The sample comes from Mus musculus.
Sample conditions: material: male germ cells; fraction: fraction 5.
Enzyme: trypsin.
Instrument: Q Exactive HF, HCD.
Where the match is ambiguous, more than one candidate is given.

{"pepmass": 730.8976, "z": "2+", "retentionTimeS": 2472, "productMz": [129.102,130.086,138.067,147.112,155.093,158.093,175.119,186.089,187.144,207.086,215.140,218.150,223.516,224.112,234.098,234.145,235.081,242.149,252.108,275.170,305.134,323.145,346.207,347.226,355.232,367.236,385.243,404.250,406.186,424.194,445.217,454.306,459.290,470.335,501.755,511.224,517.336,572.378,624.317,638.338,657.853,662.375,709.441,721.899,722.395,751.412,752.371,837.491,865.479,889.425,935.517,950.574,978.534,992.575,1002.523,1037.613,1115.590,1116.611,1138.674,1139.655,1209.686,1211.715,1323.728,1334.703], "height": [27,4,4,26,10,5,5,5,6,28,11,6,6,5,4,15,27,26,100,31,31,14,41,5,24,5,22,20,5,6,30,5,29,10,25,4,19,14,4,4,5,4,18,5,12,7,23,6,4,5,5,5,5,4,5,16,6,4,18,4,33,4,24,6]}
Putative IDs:
- HNATSLQHLLAGAK, probability 99%
Modifications: none
Molecular formula: C63H105N21O19
Theoretical neutral mass: 1459.7896 Da
Precursor mass error: -6.1 ppm
Bonds covered: 13 of 13
From protein: N-alpha-acetyltransferase 16, NatA auxiliary subunit (Naa16, Q9DBB4)
Residues: 756-769
Neutral mass: 1459.781 Da
Order taken from the database: none
Ion assignments:
129.102	y1-H2O
130.086	y1-NH3
147.112	y1
158.093	internal NA-CO
186.089	internal NA
218.150	y2
224.112	a2
234.098	b2-H2O
235.081	b2-NH3
242.149	internal LQ
252.108	b2
275.170	y3
305.134	b3-H2O
323.145	b3
346.207	y4
355.232	internal LLAG
406.186	b4-H2O
424.194	b4
445.217	b8++
459.290	y5
501.755	b9++
511.224	b5
572.378	y6
624.317	b6
657.853	b13++
662.375	y13++
709.441	y7
721.899	prec-H2O++
722.395	prec-NH3++
752.371	b7
837.491	y8
889.425	b8
950.574	y9
1002.523	b9
1037.613	y10
1115.590	b10
1138.674	y11
1209.686	y12
1323.728	y13